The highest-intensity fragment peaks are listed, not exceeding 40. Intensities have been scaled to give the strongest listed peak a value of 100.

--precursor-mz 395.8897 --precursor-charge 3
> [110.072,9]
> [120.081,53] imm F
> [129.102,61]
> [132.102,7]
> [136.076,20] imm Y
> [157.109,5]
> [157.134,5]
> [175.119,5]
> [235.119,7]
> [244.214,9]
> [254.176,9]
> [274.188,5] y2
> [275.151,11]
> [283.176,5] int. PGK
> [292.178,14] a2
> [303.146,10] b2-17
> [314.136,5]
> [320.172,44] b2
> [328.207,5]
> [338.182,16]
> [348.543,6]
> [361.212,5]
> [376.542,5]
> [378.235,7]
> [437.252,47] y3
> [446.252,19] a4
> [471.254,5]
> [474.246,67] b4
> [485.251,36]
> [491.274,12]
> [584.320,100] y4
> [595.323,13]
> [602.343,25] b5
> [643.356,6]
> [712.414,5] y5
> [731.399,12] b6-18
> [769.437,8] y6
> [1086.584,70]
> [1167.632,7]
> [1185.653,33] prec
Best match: RYPGKFYRV [confident, 99%]
PTMs: none
Chemical formula: C57H84N16O12
Theoretical neutral mass: 1184.6455 Da
Mass error: +1.5 ppm
Explained intensity: 59%
Bond coverage: 6 of 8
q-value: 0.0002
Taxon: Homo sapiens
Observed mass: 1184.647 Da

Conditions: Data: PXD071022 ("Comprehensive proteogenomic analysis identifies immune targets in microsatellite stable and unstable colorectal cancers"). The sample comes from Homo sapiens. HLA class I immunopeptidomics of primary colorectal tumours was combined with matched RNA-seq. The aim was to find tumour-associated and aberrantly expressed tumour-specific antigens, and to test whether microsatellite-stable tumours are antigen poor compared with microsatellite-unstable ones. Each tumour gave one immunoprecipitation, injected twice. Conditions of this sample: material: primary tumor tissue (large intestine); clinical group: colorectal adenocarcinoma; extract: HLA class I peptides (W6/32 immunoprecipitation). Keep in mind that nobody digested this sample with a protease before measuring it. Acquisition was done on Orbitrap Ascend.